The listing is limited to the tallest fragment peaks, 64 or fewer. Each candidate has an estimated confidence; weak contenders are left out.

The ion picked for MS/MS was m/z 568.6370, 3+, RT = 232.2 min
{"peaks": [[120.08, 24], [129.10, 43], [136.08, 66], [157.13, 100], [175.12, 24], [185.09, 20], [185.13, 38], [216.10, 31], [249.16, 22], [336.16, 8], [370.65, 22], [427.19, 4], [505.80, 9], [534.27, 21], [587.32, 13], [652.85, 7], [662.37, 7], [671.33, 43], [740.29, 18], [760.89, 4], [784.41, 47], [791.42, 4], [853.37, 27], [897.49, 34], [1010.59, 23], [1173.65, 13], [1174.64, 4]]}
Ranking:
1. ALTNMYLLLHLMDR - almost certain
Mods: none
Calculated mass: 1702.8899 Da
Mass error: -0.4 ppm
Intensity explained: 71%
Bond coverage: 9 of 13
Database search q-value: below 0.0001
Source protein: Chromosome partitioning protein ParA (PP_0693, Q88Q05)
Position in protein: 838-851
Organism: Pseudomonas putida
Observed mass: 1702.889 Da
Residues the ladder does not order: A1-L2, T3-N4, L11-D13
Assigned peaks:
136.08  imm(Y)
157.13  a2
175.12  y1
185.13  b2
216.10  int. TN
336.16  y5^2+
505.80  y8^2+
534.27  y4
587.32  y9^2+
652.85  y10^2+
671.33  y5
784.41  y6
897.49  y7
1010.59  y8
1173.65  y9

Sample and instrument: Biological source: Pseudomonas putida KT2440. Experimental condition: strain: PaW85 (KT2440 isogenic); material: whole cells; genotype: rluA deletion; medium: M9 glucose + casamino acids; time: mid-log phase. The protein sample was treated with trypsin for digestion. The mass spectrometer was LTQ Orbitrap XL.